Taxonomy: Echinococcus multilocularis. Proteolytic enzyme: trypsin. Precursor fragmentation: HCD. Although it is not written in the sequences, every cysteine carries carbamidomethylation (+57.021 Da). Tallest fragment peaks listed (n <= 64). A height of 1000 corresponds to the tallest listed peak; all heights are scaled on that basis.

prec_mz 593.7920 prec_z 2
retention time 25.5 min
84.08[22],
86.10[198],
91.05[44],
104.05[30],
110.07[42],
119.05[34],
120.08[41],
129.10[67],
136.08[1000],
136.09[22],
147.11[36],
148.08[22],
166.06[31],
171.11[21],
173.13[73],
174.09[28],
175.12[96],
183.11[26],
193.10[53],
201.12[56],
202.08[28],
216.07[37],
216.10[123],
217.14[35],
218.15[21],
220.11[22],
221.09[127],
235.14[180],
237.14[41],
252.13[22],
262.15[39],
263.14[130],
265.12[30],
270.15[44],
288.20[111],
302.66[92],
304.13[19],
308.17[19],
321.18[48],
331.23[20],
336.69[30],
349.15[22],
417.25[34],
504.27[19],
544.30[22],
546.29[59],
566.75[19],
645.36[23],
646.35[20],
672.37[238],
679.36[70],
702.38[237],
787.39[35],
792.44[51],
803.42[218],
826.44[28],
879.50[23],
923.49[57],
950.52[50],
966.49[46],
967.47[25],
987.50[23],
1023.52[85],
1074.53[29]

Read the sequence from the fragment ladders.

The precursor is at m/z 593.7920, its charge is 2+, and its neutral mass is 1185.569 Da.

Reading the y ions from the C-terminus, with water plus a proton (19.018) as the start:
y1 175.12: +156.10 = R
y2 288.20: +113.08 = L/I
y3 417.25: +129.05 = E
y4 546.29: +129.04 = E
y5 645.36: +99.07 = V
y6 702.38: +57.02 = G
y7 803.42: +101.04 = T
y8 966.49: +163.07 = Y
Last y -> MH+ (whole peptide): 220.09 = a gap that may be G + Y (this step gives no order)

These steps get as far as [220.09]YTGVEELR, leaving the gaps open. Any L could be I.

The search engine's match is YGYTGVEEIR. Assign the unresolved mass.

220.09: YG, 220.085 by calculation
Calculated mass 1185.567 Da; observed 1185.569 Da.

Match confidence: 99%
Peak identities: 175.12 is y1; 288.20 is y2; 417.25 is y3; 546.29 is y4; 645.36 is y5; 702.38 is y6; 803.42 is y7; 966.49 is y8; 221.09 is b2; 193.10 is a2; 265.12 is YT internal; 86.10 is imm(L/I); 136.08 is imm(Y)
Another precursor seems to contribute: VYMIASTVSSK/2 at m/z 593.31, with 147.11 is y1; 263.14 is b2; 321.18 is y3; 679.36 is y7; 792.44 is y8; 923.49 is y9